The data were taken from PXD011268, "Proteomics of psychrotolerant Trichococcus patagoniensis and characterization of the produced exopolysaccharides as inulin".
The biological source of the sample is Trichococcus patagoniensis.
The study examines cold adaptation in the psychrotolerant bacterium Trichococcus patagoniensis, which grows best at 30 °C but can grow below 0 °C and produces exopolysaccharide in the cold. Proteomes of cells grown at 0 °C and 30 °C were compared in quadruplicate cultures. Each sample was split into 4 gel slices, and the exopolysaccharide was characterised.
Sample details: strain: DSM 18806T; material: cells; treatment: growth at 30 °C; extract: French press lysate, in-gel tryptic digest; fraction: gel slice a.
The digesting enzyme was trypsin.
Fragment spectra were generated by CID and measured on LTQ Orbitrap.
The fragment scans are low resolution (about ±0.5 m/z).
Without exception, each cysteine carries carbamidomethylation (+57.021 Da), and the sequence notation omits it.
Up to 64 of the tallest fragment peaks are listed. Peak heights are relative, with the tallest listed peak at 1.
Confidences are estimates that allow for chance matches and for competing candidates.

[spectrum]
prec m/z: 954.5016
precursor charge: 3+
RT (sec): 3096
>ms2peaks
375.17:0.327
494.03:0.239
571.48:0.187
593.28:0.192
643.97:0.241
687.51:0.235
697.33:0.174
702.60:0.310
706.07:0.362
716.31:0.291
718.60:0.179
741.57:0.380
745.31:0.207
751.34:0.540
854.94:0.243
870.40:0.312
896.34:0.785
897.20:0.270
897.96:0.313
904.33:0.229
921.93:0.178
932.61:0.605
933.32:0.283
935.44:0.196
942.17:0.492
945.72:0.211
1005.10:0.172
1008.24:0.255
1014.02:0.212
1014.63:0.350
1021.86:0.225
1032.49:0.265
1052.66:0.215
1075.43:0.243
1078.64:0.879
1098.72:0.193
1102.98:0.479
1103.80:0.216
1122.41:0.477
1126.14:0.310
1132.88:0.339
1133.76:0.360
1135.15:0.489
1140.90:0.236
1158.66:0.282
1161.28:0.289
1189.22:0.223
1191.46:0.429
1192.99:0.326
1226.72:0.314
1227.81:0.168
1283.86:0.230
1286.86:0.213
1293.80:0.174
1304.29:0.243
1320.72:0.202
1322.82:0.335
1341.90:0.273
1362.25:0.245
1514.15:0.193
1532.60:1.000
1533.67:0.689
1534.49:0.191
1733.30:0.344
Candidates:
1) HGTIALIEEGTPVLAIITQADM[Oxidation]ASHTR: confident, 99%
PTMs: oxidation on M22
Formula: C123H205N35O41S
Cleavages seen: 10 of 26
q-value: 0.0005
Protein match: Glutamine--fructose-6-phosphate aminotransferase [isomerizing] (glmS, A0A2T5INW7)
Protein positions: 502-528
Protein's organism: Trichococcus patagoniensis
Neutral mass: 2860.483 Da
Labelled peaks:
- 593.28: b6
- 706.07: b7
- 716.31: b14++ or y13++
- 870.40: y16++
- 904.33: y8
- 1005.10: y19-H2O++
- 1014.02: y19++
- 1032.49: y9
- 1078.64: y20++
- 1122.41: b11
- 1135.15: y21++
- 1191.46: y22++
- 1226.72: y23++
- 1283.86: y24++
- 1293.80: b25++